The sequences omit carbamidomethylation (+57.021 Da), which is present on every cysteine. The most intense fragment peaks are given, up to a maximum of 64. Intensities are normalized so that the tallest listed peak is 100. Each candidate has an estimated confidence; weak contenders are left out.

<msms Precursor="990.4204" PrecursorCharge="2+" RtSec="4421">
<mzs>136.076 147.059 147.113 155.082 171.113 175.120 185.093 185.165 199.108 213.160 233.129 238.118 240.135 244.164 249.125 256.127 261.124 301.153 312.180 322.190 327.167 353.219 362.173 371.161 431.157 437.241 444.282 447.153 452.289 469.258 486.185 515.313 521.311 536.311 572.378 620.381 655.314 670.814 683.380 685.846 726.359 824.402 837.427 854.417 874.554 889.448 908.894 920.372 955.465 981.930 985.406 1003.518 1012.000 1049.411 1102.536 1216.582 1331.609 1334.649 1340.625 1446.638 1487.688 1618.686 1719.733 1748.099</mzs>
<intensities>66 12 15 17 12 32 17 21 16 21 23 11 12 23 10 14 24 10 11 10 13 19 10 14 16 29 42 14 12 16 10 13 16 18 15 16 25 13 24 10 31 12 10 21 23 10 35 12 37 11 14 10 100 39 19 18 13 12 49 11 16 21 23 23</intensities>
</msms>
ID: YPTGDDDNFTQAGEFFR (confidence 0.99)
Modifications: none | Theoretical neutral mass: 1978.8333 Da | Mass error: -3.6 ppm | Intensity explained: 34% | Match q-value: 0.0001 | Species: Ectocarpus siliculosus | Measured neutral mass: 1978.826 Da | Stretches of unproven order: G4-D5, A12-E14
Fragment assignments: 136.076: immonium Y, 175.120: y1, 233.129: a2, 261.124: b2, 301.153: int(TQA), 322.190: y2, 362.173: b3, 371.161: int(PTGD), 469.258: y3, 486.185: int(PTGDD), 726.359: y6, 854.417: y7, 908.894: y16²⁺, 955.465: y8, 1102.536: y9, 1216.582: y10, 1331.609: y11, 1446.638: y12, 1618.686: y14, 1719.733: y15

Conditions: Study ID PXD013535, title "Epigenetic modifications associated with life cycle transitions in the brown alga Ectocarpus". Sample origin: Ectocarpus siliculosus. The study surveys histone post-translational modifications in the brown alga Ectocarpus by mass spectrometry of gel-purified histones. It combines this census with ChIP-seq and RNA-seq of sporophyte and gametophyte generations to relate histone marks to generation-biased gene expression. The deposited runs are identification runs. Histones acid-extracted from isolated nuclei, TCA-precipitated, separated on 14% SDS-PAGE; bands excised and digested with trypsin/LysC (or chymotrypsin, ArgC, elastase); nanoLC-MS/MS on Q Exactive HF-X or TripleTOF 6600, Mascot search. Recorded for this sample: strain: Ec32; material: histones from isolated nuclei; extract: acid-extracted histones, SDS-PAGE gel band, protease digest. Enzyme used for proteolysis: trypsin. MS/MS on Q Exactive HF-X, fragmentation by HCD.